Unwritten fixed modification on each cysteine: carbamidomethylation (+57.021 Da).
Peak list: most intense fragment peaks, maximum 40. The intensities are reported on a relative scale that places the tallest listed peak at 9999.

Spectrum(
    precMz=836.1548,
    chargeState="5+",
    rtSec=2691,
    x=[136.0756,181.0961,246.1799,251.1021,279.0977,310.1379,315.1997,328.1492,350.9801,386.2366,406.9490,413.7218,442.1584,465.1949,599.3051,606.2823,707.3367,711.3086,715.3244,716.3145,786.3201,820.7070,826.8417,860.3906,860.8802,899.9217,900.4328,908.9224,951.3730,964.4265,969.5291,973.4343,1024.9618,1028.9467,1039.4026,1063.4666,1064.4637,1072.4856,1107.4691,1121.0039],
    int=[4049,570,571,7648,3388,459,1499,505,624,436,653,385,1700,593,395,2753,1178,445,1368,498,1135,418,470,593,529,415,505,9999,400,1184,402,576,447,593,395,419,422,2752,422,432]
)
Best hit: DYYYDTFKGDDYNEENPTEPGSDGTMSDKEITHDVK as its M+1 isotope
Posterior probability: 0.85
Molecular formula: C179H255N43O71S; Monoisotopic mass: 4174.7386 Da; Explained intensity: 76%; From protein: Amyloid beta precursor like protein 2 (APLP2, Q06481); Protein positions: 272-307; Taxon: Homo sapiens
Ions assigned: 136.08 -> imm. Y, 246.18 -> y2, 251.10 -> a2, 279.10 -> b2, 310.14 -> PTE-18 internal, 328.15 -> PTE internal, 442.16 -> b3, 599.31 -> y5, 606.28 -> y17^3, 715.32 -> y20^3, 860.39 -> y16^2, 899.92 -> y17-18^2, 908.92 -> y17^2, 964.43 -> y18-18^2, 969.53 -> y8, 973.43 -> y18^2, 1063.47 -> y20-18^2, 1072.49 -> y20^2, 1121.00 -> y21-17^2

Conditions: Sample origin: Homo sapiens. Proteolysis: trypsin. Fragmentation | HCD.